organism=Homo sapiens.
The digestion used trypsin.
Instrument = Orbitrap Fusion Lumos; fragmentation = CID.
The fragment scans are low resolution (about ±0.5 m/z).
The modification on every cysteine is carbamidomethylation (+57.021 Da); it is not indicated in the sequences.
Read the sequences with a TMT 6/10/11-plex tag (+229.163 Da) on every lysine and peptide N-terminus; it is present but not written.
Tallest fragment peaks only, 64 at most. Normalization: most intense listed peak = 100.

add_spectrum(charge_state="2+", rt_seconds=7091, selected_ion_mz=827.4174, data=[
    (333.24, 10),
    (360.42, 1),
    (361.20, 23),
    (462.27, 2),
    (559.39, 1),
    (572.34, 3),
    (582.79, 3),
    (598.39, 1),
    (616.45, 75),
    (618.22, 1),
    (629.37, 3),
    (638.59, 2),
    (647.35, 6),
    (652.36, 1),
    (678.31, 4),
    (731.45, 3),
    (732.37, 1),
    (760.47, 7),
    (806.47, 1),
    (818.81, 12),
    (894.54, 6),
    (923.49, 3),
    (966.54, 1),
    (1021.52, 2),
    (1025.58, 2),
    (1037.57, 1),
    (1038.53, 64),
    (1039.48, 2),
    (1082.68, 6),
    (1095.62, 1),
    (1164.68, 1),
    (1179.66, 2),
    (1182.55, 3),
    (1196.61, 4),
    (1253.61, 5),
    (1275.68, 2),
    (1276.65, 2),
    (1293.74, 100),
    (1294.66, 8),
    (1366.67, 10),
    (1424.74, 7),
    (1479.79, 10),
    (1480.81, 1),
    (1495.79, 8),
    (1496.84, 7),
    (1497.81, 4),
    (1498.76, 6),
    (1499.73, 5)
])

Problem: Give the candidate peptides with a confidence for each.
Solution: MPNGMYDGSALIR (very strong)

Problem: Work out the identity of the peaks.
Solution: 333.24 = a1, 361.20 = b1, 559.39 = y5, 572.34 = b3, 598.39 = y6-H2O, 616.45 = y6, 629.37 = b4, 647.35 = y12^2, 731.45 = y7, 760.47 = b5, 818.81 = p-H2O^2, 894.54 = y8, 923.49 = b6, 1021.52 = b7-NH3, 1025.58 = y9, 1038.53 = b7, 1039.48 = b7 iso1, 1082.68 = y10, 1095.62 = b8, 1182.55 = b9, 1196.61 = y11, 1253.61 = b10, 1275.68 = y12-H2O, 1276.65 = y12-NH3, 1293.74 = y12, 1294.66 = y12 iso1, 1366.67 = b11, 1479.79 = b12, 1480.81 = b12 iso1

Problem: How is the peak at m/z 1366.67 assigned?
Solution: The annotation at m/z 1366.67 is b11, which stands for the first 11 residues (MPNGMYDGSAL), charge 1+.

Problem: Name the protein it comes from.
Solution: Chromodomain-helicase-DNA-binding protein 4 (CHD4, Q14839), residues 1035 to 1047.